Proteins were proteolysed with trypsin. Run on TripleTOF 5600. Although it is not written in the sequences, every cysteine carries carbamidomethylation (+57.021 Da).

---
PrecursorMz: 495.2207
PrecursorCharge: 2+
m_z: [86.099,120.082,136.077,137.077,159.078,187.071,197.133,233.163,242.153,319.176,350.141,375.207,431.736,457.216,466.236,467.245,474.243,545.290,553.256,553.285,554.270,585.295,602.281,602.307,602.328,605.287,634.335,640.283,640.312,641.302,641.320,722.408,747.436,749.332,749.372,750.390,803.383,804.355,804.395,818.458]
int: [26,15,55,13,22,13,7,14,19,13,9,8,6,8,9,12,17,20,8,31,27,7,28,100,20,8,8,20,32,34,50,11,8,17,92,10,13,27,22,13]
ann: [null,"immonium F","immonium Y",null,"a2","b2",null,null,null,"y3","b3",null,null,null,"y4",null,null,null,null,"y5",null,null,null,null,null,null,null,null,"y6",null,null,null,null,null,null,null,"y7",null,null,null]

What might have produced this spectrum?
DAYSSFGSR
Confidence: secure
Other contenders: none in contention

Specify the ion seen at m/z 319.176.
The peak at m/z 319.176 is y3: the last 3 residues (GSR), charge 1+.

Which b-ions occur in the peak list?
b2 and b3.